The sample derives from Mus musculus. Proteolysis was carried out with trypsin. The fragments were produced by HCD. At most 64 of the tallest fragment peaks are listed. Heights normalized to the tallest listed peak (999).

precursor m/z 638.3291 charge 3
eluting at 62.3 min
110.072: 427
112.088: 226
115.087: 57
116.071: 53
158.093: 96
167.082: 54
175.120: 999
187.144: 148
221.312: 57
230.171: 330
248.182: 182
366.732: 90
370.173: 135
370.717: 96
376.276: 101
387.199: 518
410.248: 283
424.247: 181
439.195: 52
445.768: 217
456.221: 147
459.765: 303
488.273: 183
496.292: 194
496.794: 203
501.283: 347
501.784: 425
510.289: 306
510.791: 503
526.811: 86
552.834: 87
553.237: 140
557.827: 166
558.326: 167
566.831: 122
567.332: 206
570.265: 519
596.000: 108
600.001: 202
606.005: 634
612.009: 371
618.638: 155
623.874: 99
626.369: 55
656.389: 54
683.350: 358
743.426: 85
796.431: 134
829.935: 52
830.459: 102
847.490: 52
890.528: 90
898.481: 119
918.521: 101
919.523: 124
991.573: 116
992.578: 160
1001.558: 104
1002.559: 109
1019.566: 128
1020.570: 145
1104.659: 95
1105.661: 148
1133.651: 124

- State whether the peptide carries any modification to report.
  Yes. To report: a TMT 6/10/11-plex tag on the N-terminus and phosphorylation on S12.

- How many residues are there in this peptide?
  15 residues.

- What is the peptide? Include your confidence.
  [+229.1629]-RLSSSSATLLNS[+79.9663]PDR (confidence 0.99)

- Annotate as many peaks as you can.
  112.088 [imm. R-NH3], 158.093 [y(1)-NH3], 175.120 [y(1)], 230.171 [intact tag], 370.173 [y(3)-NH3], 387.199 [y(3)], 424.247 [b(6)(2+)], 439.195 [y(7)-NH3(2+)], 456.221 [y(4)-H3PO4], 459.765 [b(7)(2+)], 501.283 [b(8)-H2O(2+)], 501.784 [b(8)-H2O(2+)+i], 510.289 [b(8)(2+)], 557.827 [b(9)-H2O(2+)], 558.326 [b(9)-H2O(2+)+i], 566.831 [b(9)(2+)], 570.265 [y(5)-H3PO4], 656.389 [b(4)-NH3], 683.350 [y(6)-H3PO4], 743.426 [b(5)-NH3], 796.431 [y(7)-H3PO4], 830.459 [b(6)-NH3], 847.490 [b(6)], 890.528 [a(7)], 918.521 [b(7)], 991.573 [a(8)], 1001.558 [b(8)-H2O], 1002.559 [b(8)-H2O+i], 1019.566 [b(8)], 1020.570 [b(8)+i]

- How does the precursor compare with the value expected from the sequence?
  The deviation from the calculated m/z of 638.3279 is +1.9 ppm.

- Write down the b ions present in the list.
  b6, b7, b8 and b9.

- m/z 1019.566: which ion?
  mz=1019.566; ion=b(8); description=the first 8 residues (RLSSSSAT), charge 1+